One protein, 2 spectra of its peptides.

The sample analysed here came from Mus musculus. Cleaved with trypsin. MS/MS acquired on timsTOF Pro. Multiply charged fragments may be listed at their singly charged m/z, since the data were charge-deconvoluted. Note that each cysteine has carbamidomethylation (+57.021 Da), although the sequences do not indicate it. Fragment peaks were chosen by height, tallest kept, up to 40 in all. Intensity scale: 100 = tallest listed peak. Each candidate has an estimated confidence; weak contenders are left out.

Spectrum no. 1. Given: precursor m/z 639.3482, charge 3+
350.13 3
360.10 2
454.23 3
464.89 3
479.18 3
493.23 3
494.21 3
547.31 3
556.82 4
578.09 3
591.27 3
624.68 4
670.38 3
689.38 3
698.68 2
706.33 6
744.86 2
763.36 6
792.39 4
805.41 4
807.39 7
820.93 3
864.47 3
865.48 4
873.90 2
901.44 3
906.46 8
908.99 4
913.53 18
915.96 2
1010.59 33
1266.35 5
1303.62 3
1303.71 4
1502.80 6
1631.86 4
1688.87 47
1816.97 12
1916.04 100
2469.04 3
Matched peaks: int GEY at 350.13 | int GEYE at 479.18 | int YEVT at 493.23 | y10-H2O++ at 547.31 | y12++ at 670.38 | b6 at 706.33 | b7 at 805.41 | b8 at 906.46 | y16++ at 908.99 | y8 at 913.53 | y9 at 1010.59 | y13 at 1502.80 | y14 at 1631.86 | y15 at 1688.87 | y16 at 1816.97 | prec at 1916.04
Best match: VKGEYEVTPPKLEGELK [high]

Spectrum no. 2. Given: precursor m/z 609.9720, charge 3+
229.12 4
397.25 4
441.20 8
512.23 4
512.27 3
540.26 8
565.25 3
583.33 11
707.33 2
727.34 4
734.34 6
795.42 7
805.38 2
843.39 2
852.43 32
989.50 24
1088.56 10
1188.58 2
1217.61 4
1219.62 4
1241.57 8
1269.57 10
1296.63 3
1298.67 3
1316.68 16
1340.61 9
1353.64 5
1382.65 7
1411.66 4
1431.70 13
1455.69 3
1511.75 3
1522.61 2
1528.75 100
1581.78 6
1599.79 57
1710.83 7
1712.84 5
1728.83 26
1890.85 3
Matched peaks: b2 at 229.12 | y3 at 397.25 | int PDVE at 441.20 | b5 at 512.23 | int PDVEV at 540.26 | y4 at 583.33 | b13-H2O++ at 707.33 | y6 at 795.42 | y7 at 852.43 | y8 at 989.50 | y9 at 1088.56 | y10 at 1217.61 | y11-H2O at 1298.67 | y11 at 1316.68 | y12 at 1431.70 | y13-NH3 at 1511.75 | y13 at 1528.75 | y14-H2O at 1581.78 | y14 at 1599.79 | y15-H2O at 1710.83 | y15 at 1728.83
Best match: VEAPDVEVHGPDWHLK [high]

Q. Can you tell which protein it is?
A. AHNAK nucleoprotein (Ahnak, E9Q616).